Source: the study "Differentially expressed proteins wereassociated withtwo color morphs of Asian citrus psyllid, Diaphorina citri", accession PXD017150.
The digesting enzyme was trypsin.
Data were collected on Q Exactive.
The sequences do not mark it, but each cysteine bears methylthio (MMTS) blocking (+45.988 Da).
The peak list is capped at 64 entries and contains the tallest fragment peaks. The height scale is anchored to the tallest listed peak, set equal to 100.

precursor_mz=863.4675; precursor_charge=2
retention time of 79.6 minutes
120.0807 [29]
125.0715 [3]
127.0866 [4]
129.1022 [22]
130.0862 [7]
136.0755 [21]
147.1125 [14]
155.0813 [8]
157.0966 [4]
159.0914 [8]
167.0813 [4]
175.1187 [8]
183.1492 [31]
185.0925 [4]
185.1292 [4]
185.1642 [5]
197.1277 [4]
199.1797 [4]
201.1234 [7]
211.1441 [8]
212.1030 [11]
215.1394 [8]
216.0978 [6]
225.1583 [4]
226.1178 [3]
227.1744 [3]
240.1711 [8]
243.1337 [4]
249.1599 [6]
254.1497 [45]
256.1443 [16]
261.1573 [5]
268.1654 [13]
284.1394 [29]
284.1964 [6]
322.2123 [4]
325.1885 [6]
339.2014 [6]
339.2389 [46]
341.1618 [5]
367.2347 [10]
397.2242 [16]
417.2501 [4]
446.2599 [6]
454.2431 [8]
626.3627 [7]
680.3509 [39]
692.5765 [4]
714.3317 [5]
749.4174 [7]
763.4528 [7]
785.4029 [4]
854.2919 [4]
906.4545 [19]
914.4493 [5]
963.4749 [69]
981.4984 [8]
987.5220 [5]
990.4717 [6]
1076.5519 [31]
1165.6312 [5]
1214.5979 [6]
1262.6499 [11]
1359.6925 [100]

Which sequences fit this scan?
VGPLPWLGPFTDDALK (99%)

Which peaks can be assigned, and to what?
120.0807 -> Imm-F | 127.0866 -> internal-GP-CO | 129.1022 -> a2+ | 130.0862 -> y1-NH3+ | 147.1125 -> y1+ | 155.0813 -> internal-GP | 157.0966 -> b2+ | 159.0914 -> Imm-W | 183.1492 -> internal-PL-CO | 185.1292 -> internal-AL | 211.1441 -> internal-PL | 254.1497 -> b3+ | 256.1443 -> internal-PW-CO | 268.1654 -> internal-GPL | 284.1394 -> internal-PW | 339.2389 -> a4+ | 367.2347 -> b4+ | 397.2242 -> internal-LPW | 446.2599 -> y4+ | 454.2431 -> internal-PWLG | 680.3509 -> y12++ | 763.4528 -> b7+ | 906.4545 -> y8+ | 963.4749 -> y9+ | 1076.5519 -> y10+ | 1165.6312 -> b11+ | 1262.6499 -> y11+ | 1359.6925 -> y12+

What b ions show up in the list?
b2, b3, b4, b7 and b11.

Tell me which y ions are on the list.
y1, y4, y8, y9, y10, y11 and y12.

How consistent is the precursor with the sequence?
Error in ppm: +3.9 (calculated m/z 863.4642).